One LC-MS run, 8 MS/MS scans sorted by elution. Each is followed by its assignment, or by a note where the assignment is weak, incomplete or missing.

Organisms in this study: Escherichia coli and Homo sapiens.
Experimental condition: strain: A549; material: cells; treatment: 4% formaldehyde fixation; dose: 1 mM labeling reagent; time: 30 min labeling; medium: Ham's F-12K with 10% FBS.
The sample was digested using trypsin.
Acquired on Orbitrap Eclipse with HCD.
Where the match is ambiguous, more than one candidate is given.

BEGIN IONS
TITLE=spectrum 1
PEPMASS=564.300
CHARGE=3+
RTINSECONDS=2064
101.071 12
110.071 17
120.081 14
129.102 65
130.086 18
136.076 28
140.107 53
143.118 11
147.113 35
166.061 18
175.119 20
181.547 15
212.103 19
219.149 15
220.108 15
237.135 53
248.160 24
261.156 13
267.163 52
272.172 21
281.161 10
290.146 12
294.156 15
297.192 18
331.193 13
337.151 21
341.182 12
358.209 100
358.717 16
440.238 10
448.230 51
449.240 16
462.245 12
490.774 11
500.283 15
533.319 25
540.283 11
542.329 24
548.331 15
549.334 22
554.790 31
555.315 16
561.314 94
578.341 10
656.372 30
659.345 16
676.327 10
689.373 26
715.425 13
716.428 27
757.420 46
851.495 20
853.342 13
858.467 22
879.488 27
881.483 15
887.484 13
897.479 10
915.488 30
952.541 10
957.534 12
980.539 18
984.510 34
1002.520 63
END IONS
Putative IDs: {"VHGPGIQSGTTNK[Propionyl]PNK": "fairly confident, 90%"}
PTMs: propionylation on K13
Intensity explained: 54%
Fragment annotation: Q immonium 101.071; H immonium 110.071; y1-H2O 129.102; y1-NH3 130.086; y1 147.113; int PN 212.103; b2 237.135; y2 261.156; b6++ 281.161; b3 294.156; y3-NH3 341.182; y3 358.209; b5 448.230; y8-H2O++ 449.240; a6 533.319; y4 542.329; b6 561.314; y5 656.372; b7 689.373; y6 757.420; y7 858.467; y8-H2O 897.479; y8 915.488; y9-H2O 984.510; y9 1002.520

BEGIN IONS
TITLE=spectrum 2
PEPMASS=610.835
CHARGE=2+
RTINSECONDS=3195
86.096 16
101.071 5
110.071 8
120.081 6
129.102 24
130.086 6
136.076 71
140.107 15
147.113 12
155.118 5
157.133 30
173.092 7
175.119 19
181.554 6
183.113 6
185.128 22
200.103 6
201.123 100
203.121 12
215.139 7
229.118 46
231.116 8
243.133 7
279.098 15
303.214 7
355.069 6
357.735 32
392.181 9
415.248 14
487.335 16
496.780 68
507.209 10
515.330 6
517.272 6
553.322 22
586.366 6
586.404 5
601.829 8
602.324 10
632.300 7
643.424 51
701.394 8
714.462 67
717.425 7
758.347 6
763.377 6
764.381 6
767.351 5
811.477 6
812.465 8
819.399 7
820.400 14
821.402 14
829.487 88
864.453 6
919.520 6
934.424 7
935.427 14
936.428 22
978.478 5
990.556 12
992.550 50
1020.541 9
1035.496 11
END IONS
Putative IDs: {"DLYDAGVK[Propionyl]RK": "fairly confident, 90%"}
PTMs: propionylation on K8
Intensity explained: 68%
Fragment annotation: L/I immonium 86.096; y1-H2O 129.102; y1-NH3 130.086; Y immonium 136.076; y1 147.113; a2 201.123; b2 229.118; int YD 279.098; y2 303.214; y6++ 357.735; b3 392.181; y7++ 415.248; y3 487.335; y8++ 496.780; b4 507.209; y9++ 553.322; y4 586.404; parent-H2O++ 601.829; parent-NH3++ 602.324; y5 643.424; y6 714.462; y7-H2O 811.477; y7-NH3 812.465; y7 829.487; y8 992.550

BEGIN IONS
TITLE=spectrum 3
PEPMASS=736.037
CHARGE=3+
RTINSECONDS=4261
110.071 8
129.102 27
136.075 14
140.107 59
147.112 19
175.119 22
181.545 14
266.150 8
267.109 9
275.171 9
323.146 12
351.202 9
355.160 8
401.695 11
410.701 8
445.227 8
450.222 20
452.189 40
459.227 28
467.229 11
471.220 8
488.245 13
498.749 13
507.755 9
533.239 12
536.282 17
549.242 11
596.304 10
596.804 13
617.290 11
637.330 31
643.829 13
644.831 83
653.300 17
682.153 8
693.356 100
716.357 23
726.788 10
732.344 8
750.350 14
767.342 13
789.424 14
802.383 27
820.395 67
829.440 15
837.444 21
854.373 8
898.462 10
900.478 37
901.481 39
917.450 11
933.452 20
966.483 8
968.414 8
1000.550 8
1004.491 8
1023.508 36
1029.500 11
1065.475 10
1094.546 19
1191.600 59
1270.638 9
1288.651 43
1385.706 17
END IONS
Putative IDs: {"GQHEPSK[Propionyl]PPPAGETVTGGFGAK isolated at M+1": "fairly confident, 90%"}
PTMs: propionylation on K7
Intensity explained: 63%
Fragment annotation: H immonium 110.071; y1-H2O 129.102; y1 147.112; int PPA 266.150; int HE 267.109; y3 275.171; b3 323.146; int PAGE 355.160; b7-H2O++ 401.695; b7++ 410.701; b8-H2O++ 450.222; b4 452.189; b8++ 459.227; b9-H2O++ 498.749; b9++ 507.755; y6 536.282; b5 549.242; y13++ 596.304; y13++ M+1 596.804; y7 637.330; y14++ 644.831; y15++ 693.356; b7-H2O 802.383; b7 820.395; y9 837.444; b8 917.450; y10 966.483; y11 1023.508; y12 1094.546; y13 1191.600; y14-H2O 1270.638; y14 1288.651; y15 1385.706

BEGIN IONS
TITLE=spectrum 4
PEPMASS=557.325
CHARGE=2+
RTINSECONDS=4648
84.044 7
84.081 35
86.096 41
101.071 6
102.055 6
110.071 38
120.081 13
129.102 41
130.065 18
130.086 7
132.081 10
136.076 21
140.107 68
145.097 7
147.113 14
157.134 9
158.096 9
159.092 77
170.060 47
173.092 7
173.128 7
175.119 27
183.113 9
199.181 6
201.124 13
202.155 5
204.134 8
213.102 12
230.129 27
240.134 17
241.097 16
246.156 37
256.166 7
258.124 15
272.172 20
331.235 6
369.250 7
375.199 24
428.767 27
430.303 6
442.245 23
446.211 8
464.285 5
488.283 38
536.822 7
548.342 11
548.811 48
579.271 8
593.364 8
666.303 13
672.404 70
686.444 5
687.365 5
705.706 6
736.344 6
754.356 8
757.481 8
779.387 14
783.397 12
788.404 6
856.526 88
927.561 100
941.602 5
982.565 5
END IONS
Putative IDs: {"WAK[Propionyl]K[Propionyl]IEAR": "fairly confident, 90%"}
PTMs: propionylation on K3 and propionylation on K4
Intensity explained: 52%
Fragment annotation: E-H2O immonium 84.044; L/I immonium 86.096; E immonium 102.055; W immonium 159.092; y1 175.119; a2 230.129; y2 246.156; int AK[Propionyl] 256.166; b2 258.124; int K[Propionyl]K[Propionyl] 369.250; y3 375.199; y6++ 428.767; b3 442.245; y7++ 464.285; y4 488.283; parent-NH3++ 548.811; y5 672.404; y6 856.526; y7 927.561

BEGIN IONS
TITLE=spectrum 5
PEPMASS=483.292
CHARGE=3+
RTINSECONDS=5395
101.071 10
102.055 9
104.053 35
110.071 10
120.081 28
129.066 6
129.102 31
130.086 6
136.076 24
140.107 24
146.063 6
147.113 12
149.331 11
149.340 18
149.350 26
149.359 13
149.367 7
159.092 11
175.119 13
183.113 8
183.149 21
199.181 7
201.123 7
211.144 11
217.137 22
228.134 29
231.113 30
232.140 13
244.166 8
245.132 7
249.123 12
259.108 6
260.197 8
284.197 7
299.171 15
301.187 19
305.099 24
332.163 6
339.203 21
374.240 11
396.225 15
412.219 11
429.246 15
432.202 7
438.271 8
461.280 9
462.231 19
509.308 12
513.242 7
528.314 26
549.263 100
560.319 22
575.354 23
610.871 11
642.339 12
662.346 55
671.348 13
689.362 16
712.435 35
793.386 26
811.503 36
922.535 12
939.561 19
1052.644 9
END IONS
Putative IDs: {"AGVAPLQVK[Propionyl]VQGPK": "fairly confident, 90%"}
PTMs: propionylation on K9
Intensity explained: 35%
Fragment annotation: a2 101.071; b2 129.066; y1-H2O 129.102; y1-NH3 130.086; y1 147.113; b3 228.134; y2 244.166; b4 299.171; y3 301.187; int PLQ 339.203; b5 396.225; y4-NH3 412.219; y4 429.246; int PLQV 438.271; b6 509.308; y5 528.314; y10++ 575.354; y11++ 610.871; y6 712.435; y7 811.503; y8-NH3 922.535; y8 939.561; y9 1052.644

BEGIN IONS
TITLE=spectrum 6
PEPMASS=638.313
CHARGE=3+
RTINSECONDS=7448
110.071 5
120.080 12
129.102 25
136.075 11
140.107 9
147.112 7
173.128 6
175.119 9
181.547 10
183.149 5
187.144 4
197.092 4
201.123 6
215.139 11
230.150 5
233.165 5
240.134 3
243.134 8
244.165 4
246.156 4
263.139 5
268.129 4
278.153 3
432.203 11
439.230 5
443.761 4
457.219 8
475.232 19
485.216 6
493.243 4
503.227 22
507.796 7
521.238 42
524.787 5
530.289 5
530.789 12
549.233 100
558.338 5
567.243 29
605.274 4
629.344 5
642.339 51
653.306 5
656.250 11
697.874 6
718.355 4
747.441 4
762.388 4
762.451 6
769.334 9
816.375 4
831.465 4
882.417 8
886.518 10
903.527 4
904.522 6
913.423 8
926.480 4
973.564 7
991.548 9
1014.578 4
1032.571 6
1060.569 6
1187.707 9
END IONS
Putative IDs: {"C[Pyro-carbamidomethyl]FVEHILC[Carbamidomethyl]TKPLPC[Carbamidomethyl]R": "leaning, 70%", "another sequence or form": "doubtful, 30%"}
Fragment annotation: H immonium 110.071; F immonium 120.080; y1 175.119; y3 432.203; y10++ 629.344; y5 642.339; b5 656.250; y11++ 697.874; y12++ 762.388; b6 769.334; b7 882.417

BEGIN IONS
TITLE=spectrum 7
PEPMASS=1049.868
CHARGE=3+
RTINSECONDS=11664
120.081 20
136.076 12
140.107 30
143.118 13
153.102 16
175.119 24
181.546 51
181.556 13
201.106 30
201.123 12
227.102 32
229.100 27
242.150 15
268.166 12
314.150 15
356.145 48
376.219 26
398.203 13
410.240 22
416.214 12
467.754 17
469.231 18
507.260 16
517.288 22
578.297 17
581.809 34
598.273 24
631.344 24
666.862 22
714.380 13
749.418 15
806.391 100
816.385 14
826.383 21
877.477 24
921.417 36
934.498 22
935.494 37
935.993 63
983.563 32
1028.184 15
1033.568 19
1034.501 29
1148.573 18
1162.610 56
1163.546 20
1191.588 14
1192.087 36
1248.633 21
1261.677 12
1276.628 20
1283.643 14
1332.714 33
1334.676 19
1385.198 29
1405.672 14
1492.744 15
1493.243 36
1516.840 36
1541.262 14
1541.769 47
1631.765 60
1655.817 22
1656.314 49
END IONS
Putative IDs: {"[Propionyl]-KGPAPELQGVEVALAPEELELDPMAMTQK": "tentative, 60%", "K[Propionyl]GPAPELQGVEVALAPEELELDPMAMTQK": "doubtful, 20%", "another sequence or form": "doubtful, 20%"}
The site of the modification is ambiguous.
Fragment annotation (first sequence): int PM-CO 201.106; int PE 227.102; int PM 229.100; b2 242.150; int PEE 356.145; y3 376.219; b4 410.240; b9++ 467.754; int PEEL 469.231; y4 507.260; b10++ 517.288; y5 578.297; b11++ 581.809; int PEELE 598.273; b12++ 631.344; b13++ 666.862; b7 749.418; y7 806.391; y14++ 816.385; b8 877.477; y8 921.417; b9 934.498; b10 1033.568; y9 1034.501; b11 1162.610; y10 1163.546; y22-NH3++ 1191.588; y22-NH3++ M+1 1192.087; b12 1261.677; y11 1276.628; b13 1332.714; y12 1405.672; b28-NH3++ 1492.744; b28-NH3++ M+1 1493.243; b15 1516.840; y14 1631.765

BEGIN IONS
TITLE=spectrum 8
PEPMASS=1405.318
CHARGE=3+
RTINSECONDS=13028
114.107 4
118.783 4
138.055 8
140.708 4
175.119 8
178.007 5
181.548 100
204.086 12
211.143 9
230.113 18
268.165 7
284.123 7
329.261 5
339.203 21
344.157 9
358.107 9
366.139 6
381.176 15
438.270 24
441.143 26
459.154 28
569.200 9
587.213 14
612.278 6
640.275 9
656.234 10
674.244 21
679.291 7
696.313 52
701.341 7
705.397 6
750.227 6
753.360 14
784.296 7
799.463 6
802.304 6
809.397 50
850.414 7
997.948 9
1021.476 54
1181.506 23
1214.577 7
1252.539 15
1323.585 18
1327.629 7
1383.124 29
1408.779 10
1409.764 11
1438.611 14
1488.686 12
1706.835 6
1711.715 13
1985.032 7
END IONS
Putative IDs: {"C[Pyro-carbamidomethyl]DVTQSQPLGAVPLPPADC[Carbamidomethyl]VLSTLC[Carbamidomethyl]LDAAC[Carbamidomethyl]PDLPTYC[Carbamidomethyl]R": "tentative, 40%", "another sequence or form": "tentative, 60%"}
Fragment annotation: y1 175.119; int PL 211.143; int TQ 230.113; int PLG 268.165; int PAD 284.123; int QPL 339.203; int QSQ 344.157; b3 358.107; int PPAD 381.176; int PLGAV 438.270; b4-H2O 441.143; b4 459.154; b5-H2O 569.200; b5 587.213; int PPADC[Carbamidomethyl]V 640.275; b6-H2O 656.234; b6 674.244; y5-NH3 679.291; y5 696.313; b7-H2O 784.296; b7 802.304; y6 809.397; y17-H2O++ 997.948; y8 1021.476; y9 1181.506; y10 1252.539; y11 1323.585; y24++ 1383.124; y12 1438.611; y31++ 1706.835; y14 1711.715